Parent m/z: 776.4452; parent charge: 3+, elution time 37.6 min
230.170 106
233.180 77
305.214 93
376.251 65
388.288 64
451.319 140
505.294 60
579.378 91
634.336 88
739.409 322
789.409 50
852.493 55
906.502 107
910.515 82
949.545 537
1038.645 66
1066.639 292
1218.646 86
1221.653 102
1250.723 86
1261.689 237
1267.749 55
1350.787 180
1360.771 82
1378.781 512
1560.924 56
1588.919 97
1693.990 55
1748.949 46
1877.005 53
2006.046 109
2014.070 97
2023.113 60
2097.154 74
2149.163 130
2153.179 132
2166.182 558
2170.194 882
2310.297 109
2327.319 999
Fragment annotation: 451.319 is y1 +K(+304.21), 579.378 is y2 +Q, 739.409 is y3 +C(+57.02), 852.493 is y4 +I, 949.545 is y5 +P, 1261.689 is y8 +PSQ, 1693.990 is y9 +K(+304.21), 376.251 is b1 +(+304.21)-A, 505.294 is b2 +E, 634.336 is b3 +E, 1066.639 is b4 +K(+304.21), 1250.723 is b6 +PS, 1378.781 is b7 +Q, 1588.919 is b9 +PI, 1748.949 is b10 +C(+57.02), 1877.005 is b11 +Q, 1360.771 is b7-H2O, 1038.645 is a4, 1350.787 is a7, 1560.924 is a9, 2327.319 is precursor, 305.214 is intact tag
Sequence: (+304.21)-AEEK(+304.21)PSQPIC(+57.02)QK(+304.21), confident, 99%
PTMs: a TMTpro tag on the N-terminus, a TMTpro tag on K4, carbamidomethylation on C10 and a TMTpro tag on K12
Elemental formula: C83[13C]21H174N20[15N]6O30S
Monoisotopic mass: 2326.3137 Da
Backbone bonds with an ion: 10 of 11
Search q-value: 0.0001
Protein match: Transducin beta-like protein 2 (Tbl2, A6J0E6)
Protein positions: 34-45
Observed mass: 2326.314 Da
Stretches of unproven order: P5-S6

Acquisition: The sample originates from Rattus norvegicus. Digestion enzyme: trypsin. Data acquired on Q Exactive HF.